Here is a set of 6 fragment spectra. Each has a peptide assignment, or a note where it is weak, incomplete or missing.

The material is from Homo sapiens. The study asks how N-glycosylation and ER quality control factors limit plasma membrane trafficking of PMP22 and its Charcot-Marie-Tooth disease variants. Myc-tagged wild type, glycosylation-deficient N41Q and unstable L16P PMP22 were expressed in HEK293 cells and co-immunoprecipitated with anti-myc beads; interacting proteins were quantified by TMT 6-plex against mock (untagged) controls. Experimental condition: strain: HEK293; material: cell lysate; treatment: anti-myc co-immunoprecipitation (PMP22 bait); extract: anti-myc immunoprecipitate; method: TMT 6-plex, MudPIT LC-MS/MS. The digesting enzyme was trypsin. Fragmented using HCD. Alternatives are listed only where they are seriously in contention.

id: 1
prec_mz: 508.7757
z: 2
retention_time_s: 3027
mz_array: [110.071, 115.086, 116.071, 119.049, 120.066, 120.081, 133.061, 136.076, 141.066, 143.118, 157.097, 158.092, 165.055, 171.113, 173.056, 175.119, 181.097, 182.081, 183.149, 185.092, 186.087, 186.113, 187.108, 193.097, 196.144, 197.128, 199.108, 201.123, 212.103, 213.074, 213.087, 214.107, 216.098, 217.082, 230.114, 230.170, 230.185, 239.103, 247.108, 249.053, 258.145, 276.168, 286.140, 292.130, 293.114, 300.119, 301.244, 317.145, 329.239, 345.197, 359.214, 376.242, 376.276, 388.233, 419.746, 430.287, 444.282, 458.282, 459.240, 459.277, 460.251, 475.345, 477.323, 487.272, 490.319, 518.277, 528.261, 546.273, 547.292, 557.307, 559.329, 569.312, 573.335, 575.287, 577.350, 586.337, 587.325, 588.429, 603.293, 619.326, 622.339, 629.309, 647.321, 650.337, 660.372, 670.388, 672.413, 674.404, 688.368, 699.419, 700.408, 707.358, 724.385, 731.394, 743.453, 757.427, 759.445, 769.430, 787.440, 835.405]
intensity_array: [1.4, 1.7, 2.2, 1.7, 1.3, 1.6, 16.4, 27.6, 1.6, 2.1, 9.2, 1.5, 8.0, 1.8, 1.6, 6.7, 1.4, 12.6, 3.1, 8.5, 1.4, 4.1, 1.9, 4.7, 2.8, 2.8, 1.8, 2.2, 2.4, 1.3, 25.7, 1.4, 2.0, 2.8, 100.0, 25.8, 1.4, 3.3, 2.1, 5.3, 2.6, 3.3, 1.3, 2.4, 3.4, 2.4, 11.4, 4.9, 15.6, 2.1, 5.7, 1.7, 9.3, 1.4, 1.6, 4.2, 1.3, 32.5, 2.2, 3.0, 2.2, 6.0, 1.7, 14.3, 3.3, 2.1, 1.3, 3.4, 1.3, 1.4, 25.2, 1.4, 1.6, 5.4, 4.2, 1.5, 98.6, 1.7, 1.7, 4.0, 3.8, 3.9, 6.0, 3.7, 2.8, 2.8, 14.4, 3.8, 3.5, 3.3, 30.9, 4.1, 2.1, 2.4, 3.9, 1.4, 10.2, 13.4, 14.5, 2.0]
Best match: [TMT6plex]-VEEISPN
Match probability: 99%
Runners-up: -
Modified residues: a TMT 6/10/11-plex tag on the N-terminus
Matched intensity: 64%
Bond coverage: 6 of 6
From protein: Signal recognition particle subunit SRP68 (SRP68, Q9UHB9)
Taxon: Homo sapiens
Neutral mass: 1015.537 Da
Annotated peaks: {"133.061": "y1", "157.097": "internal-SP-CO", "185.092": "internal-SP", "201.123": "internal-IS", "212.103": "y2-H2O", "213.087": "y2-NH3", "230.114": "y2", "230.170": "whole tag", "300.119": "y3-NH3", "301.244": "a1", "317.145": "y3", "329.239": "b1", "430.287": "a2", "458.282": "b2", "559.329": "a3", "569.312": "b3-H2O", "587.325": "b3", "672.413": "a4", "700.408": "b4", "759.445": "a5", "769.430": "b5-H2O", "787.440": "b5"}

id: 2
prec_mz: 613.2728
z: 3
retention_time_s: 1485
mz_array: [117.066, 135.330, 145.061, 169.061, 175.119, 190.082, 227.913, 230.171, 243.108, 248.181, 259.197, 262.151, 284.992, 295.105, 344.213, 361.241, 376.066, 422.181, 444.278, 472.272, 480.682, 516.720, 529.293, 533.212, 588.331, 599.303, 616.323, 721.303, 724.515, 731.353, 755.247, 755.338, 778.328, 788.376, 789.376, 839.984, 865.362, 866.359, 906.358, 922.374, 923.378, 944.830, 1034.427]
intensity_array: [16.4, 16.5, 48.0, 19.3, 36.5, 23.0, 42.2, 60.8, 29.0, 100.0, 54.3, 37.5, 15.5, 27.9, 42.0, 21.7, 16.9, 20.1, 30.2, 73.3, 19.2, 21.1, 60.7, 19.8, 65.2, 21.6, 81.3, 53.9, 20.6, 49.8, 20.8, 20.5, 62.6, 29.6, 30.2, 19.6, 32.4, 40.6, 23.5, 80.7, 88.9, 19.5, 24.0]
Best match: [TMT6plex]-GGQGSN[Deamidated]GQGSGGNQC[Carbamidomethyl]SR
Match probability: 90%
Runners-up: -
Modified residues: a TMT 6/10/11-plex tag on the N-terminus, deamidation on N6 and carbamidomethylation on C15
Matched intensity: 70%
Bond coverage: 13 of 16
From protein: Insulin receptor substrate 4 (IRS4, O14654)
Taxon: Homo sapiens
Neutral mass: 1836.797 Da
Annotated peaks: {"117.066": "internal-GS-CO", "145.061": "internal-GS", "175.119": "y1", "230.171": "whole tag", "243.108": "internal-NQ", "259.197": "a1", "262.151": "y2", "344.213": "b2", "422.181": "y3", "444.278": "a3", "472.272": "b3", "516.720": "y10-H2O^2+", "529.293": "b4", "533.212": "y4-NH3", "588.331": "a5", "599.303": "b5-NH3", "616.323": "b5", "721.303": "y6", "731.353": "b6", "778.328": "y7", "788.376": "b7", "789.376": "b7 M+1", "865.362": "y8", "922.374": "y9", "923.378": "y9 M+1"}

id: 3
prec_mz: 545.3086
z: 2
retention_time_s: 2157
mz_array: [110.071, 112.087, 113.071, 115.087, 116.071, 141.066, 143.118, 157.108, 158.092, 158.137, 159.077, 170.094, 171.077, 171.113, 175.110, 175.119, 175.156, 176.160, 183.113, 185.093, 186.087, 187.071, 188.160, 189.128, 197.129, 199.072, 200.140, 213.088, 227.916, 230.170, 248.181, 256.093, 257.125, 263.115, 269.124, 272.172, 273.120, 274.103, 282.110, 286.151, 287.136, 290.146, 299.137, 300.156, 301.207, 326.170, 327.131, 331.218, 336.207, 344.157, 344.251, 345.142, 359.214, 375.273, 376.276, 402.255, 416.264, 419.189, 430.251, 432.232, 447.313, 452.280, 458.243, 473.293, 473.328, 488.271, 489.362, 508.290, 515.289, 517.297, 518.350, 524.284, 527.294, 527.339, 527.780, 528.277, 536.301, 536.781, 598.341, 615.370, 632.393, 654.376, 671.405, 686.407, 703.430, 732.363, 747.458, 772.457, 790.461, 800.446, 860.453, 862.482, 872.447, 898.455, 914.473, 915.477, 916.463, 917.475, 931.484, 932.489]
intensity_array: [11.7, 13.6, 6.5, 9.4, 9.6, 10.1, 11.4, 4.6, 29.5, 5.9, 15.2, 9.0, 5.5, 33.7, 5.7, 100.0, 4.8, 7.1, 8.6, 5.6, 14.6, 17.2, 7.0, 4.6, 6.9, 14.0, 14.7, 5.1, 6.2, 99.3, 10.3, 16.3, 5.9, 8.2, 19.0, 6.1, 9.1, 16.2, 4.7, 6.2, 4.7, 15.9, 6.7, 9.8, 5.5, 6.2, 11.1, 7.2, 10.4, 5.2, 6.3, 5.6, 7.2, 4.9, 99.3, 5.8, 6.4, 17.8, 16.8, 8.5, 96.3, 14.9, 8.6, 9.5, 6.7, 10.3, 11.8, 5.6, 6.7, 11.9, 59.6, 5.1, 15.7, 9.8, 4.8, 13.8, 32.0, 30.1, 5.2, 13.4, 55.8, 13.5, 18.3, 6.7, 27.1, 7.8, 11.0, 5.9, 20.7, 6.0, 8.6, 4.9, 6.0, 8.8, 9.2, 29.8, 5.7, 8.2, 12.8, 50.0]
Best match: LGESANAAK[TMT6plex]
Match probability: 99%
Runners-up: -
Modified residues: a TMT 6/10/11-plex tag on K9
Matched intensity: 41%
Bond coverage: 7 of 8
From protein: Sideroflexin-1 (SFXN1, Q9H9B4)
Taxon: Homo sapiens
Neutral mass: 1088.603 Da
Annotated peaks: {"143.118": "a2", "171.113": "b2", "230.170": "whole tag", "256.093": "internal-GES-H2O", "257.125": "internal-ANA", "273.120": "internal-SAN", "274.103": "internal-GES", "300.156": "b3", "344.157": "internal-SANA", "345.142": "internal-GESA", "376.276": "y1", "447.313": "y2", "518.350": "y3", "536.301": "p-H2O^2+", "615.370": "y4-NH3", "632.393": "y4", "686.407": "y5-NH3", "703.430": "y5", "772.457": "y6-H2O", "790.461": "y6"}

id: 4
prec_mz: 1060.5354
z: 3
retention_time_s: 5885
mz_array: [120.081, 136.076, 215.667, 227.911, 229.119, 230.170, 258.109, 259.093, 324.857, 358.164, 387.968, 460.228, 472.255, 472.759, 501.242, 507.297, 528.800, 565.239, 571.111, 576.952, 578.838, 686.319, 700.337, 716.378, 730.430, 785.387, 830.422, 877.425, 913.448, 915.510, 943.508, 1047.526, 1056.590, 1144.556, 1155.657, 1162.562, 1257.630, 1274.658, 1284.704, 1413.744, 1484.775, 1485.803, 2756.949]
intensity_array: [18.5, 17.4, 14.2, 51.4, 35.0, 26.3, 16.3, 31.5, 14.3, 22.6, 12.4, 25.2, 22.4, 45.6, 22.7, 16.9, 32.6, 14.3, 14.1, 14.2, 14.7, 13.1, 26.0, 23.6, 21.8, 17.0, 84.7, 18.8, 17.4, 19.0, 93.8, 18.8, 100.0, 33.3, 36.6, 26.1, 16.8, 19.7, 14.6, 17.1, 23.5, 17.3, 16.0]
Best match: [TMT6plex]-LNSGDNLIVEEAVQELNSFLAQENM[Oxidation]R picked at isotope +1
Match probability: 90%
Runners-up: -
Modified residues: a TMT 6/10/11-plex tag on the N-terminus and oxidation on M25
Matched intensity: 52%
Bond coverage: 10 of 25
From protein: E3 ubiquitin-protein ligase BRE1A (RNF20, Q5VTR2)
Taxon: Homo sapiens
Neutral mass: 3178.584 Da (M+1 peak)
Annotated peaks: {"120.081": "immonium F", "230.170": "whole tag", "358.164": "internal-VEE", "501.242": "y4-CH4SO", "565.239": "y4", "700.337": "y6-CH4SO", "716.378": "b5", "830.422": "b6", "877.425": "y7", "915.510": "a7", "943.508": "b7", "1047.526": "y9-CH4SO", "1056.590": "b8", "1155.657": "b9", "1274.658": "y11-CH4SO", "1284.704": "b10", "1413.744": "b11", "1484.775": "b12"}

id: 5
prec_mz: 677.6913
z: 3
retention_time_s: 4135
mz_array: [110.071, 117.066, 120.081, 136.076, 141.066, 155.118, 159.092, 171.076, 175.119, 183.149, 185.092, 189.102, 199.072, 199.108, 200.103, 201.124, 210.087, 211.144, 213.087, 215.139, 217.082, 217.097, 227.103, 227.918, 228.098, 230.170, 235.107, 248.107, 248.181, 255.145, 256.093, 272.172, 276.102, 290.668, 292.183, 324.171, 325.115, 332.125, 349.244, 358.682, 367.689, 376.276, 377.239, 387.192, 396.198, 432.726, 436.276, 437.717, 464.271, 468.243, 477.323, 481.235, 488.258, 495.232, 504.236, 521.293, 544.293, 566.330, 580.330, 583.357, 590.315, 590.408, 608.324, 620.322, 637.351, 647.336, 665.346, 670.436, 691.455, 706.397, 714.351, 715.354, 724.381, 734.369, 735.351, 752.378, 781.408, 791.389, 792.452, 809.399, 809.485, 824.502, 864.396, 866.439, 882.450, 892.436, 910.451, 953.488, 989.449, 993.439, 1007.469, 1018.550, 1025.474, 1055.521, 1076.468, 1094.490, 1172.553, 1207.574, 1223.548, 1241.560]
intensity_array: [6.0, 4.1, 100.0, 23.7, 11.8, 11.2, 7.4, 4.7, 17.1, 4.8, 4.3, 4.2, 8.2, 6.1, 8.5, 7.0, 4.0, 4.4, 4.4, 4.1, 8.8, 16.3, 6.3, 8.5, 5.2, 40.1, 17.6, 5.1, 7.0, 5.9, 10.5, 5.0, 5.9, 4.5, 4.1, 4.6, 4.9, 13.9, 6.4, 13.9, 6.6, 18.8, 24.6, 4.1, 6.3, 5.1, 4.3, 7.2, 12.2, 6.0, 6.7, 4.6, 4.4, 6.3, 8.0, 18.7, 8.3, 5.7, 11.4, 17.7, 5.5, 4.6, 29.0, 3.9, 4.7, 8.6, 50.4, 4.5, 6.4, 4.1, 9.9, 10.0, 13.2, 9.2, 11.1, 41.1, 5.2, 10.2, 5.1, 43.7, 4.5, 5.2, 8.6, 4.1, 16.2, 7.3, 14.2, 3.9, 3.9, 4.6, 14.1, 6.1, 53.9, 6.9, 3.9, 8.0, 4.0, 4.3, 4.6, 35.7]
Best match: [TMT6plex]-Q[Deamidated]FNDEETLLQPPLTR
Match probability: 35%
Runners-up: [TMT6plex]-QFN[Deamidated]DEETLLQPPLTR (15%)
These differ only in where the modification sits.
Neutral mass: 2030.052 Da
Annotated peaks for the leading candidate: {"120.081": "immonium F", "175.119": "y1", "230.170": "whole tag", "292.183": "y5^2+", "566.330": "y5-NH3", "583.357": "y5", "620.322": "b3", "735.351": "b4", "824.502": "y7", "864.396": "b5", "993.439": "b6", "1076.468": "b7-H2O", "1094.490": "b7", "1207.574": "b8"}

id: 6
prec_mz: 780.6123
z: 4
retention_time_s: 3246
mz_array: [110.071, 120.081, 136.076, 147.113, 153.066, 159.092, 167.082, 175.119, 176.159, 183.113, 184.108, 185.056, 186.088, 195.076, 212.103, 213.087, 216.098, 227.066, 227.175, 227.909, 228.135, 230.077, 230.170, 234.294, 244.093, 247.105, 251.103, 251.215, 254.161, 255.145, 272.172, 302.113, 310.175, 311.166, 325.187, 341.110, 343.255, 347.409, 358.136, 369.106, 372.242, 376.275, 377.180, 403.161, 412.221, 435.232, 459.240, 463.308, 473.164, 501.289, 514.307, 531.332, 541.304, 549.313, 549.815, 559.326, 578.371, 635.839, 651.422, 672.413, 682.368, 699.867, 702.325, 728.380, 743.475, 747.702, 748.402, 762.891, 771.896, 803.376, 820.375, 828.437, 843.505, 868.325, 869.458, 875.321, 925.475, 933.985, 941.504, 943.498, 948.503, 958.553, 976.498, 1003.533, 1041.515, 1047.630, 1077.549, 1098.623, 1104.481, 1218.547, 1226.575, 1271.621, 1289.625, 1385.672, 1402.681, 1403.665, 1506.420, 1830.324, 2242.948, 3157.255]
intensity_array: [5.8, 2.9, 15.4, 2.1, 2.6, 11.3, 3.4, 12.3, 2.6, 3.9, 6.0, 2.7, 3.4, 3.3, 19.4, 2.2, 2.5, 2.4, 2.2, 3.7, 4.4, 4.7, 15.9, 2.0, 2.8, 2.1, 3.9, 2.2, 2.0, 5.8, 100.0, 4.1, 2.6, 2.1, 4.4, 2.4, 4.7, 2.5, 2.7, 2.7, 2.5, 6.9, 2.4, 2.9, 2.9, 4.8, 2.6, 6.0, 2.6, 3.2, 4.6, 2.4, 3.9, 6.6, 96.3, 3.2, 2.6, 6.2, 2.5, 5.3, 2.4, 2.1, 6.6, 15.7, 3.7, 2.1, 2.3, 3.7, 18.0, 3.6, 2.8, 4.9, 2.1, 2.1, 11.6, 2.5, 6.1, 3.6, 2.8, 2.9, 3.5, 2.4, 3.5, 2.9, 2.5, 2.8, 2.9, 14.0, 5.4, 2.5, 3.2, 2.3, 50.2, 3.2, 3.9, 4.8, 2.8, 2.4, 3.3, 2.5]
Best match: NDQDTWDYTNPNLSGQGDPGSNPNK[TMT6plex]R
Match probability: 99%
Runners-up: -
Modified residues: a TMT 6/10/11-plex tag on K25
Matched intensity: 39%
Bond coverage: 14 of 25
From protein: Heterogeneous nuclear ribonucleoprotein L (HNRNPL, P14866)
Taxon: Homo sapiens
Neutral mass: 3118.420 Da
Annotated peaks: {"136.076": "immonium Y", "159.092": "immonium W", "175.119": "y1", "230.077": "b2", "230.170": "whole tag", "325.187": "internal-PNL", "341.110": "b3-NH3", "358.136": "b3", "372.242": "y4^2+", "403.161": "internal-DTW", "412.221": "internal-PNLS", "473.164": "b4", "501.289": "y7^2+", "541.304": "y8-NH3^2+", "549.815": "y8^2+", "635.839": "y10^2+", "699.867": "y11^2+", "728.380": "y12^2+", "743.475": "y4", "762.891": "y13-H2O^2+", "771.896": "y13^2+", "828.437": "y14^2+", "875.321": "b7", "925.475": "y16-NH3^2+", "933.985": "y16^2+", "1098.623": "y8"}